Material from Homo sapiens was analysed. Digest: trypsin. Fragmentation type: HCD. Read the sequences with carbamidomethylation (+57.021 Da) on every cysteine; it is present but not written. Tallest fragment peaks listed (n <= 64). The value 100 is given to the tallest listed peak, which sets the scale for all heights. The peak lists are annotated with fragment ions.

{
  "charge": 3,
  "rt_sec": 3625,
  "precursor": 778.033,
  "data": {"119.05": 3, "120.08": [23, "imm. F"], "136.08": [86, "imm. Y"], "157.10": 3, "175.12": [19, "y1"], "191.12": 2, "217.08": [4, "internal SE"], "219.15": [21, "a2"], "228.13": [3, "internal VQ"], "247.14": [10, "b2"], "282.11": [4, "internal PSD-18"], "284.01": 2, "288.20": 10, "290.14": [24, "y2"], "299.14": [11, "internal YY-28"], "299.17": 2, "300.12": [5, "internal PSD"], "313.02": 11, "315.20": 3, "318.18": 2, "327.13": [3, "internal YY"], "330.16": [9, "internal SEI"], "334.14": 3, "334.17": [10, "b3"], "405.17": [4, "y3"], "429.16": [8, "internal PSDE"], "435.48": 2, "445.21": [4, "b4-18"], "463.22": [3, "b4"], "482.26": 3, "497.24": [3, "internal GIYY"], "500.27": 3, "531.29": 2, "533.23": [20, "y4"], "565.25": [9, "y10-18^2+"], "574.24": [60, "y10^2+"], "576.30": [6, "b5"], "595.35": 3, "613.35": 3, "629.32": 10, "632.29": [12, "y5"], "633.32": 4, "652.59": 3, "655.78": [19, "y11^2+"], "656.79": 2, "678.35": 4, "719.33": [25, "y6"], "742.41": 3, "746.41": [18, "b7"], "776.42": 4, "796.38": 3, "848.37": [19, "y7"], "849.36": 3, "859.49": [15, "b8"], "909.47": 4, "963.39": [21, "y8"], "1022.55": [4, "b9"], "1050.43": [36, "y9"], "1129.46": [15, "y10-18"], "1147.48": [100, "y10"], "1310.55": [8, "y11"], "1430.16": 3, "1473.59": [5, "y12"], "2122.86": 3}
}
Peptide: FVSEIIGIYYPSDESVQDDR
P(correct): 0.99
Competing matches: none
Modified residues: none
Molecular formula: C104H154N24O37
Explained intensity: 86%
Bond coverage: 17 of 19
Source protein: Polyunsaturated fatty acid lipoxygenase ALOX15B (ALOX15B, O15296)
Position in protein: 487-506
Organism: Homo sapiens
Order not fixed by the main ion series: F1-V2, I6-G7